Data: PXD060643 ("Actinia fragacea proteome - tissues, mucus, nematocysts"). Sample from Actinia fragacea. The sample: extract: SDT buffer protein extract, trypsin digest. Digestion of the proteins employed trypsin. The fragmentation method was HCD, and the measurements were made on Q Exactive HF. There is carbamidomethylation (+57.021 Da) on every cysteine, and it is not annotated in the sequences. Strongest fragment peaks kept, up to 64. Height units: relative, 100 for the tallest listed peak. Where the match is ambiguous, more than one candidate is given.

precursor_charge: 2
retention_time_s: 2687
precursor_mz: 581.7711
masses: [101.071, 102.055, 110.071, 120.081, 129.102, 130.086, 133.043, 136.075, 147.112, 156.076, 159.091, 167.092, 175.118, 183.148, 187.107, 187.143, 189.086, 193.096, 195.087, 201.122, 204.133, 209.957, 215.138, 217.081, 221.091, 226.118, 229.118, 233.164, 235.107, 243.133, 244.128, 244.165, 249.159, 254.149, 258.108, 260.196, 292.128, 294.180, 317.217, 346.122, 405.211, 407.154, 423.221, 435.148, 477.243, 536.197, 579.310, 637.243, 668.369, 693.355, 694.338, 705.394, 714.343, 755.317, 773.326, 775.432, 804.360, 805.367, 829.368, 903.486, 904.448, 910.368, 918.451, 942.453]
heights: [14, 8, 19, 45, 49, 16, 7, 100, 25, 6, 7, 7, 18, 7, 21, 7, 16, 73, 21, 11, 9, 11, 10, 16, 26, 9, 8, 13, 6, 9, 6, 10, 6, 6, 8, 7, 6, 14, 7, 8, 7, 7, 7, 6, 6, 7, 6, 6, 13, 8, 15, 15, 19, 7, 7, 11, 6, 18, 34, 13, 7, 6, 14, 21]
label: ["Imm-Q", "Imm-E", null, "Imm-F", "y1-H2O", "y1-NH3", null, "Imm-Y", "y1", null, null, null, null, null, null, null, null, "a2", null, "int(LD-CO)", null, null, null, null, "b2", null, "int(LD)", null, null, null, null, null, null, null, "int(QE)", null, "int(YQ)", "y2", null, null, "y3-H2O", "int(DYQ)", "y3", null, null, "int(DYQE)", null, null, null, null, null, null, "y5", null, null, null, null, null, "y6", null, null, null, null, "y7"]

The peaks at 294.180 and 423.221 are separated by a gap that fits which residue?
Peak-to-peak difference 129.041; matches glutamate (E), residue mass 129.043.

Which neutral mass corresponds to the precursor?
Using (m/z − 1.00728) × 2, the mass is 1161.528 Da.

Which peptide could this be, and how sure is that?
GYLDYQEFK (confident, 99%)

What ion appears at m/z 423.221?
The ion observed at m/z 423.221 is y3. It represents the last 3 residues (EFK), charge 1+.

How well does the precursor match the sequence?
The calculated value is m/z 581.7744, and the resulting error is -5.7 ppm.

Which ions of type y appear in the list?
y1, y2, y3, y5, y6 and y7.

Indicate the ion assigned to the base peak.
Ion Imm-Y is the peak at m/z 136.075: the immonium ion of tyrosine.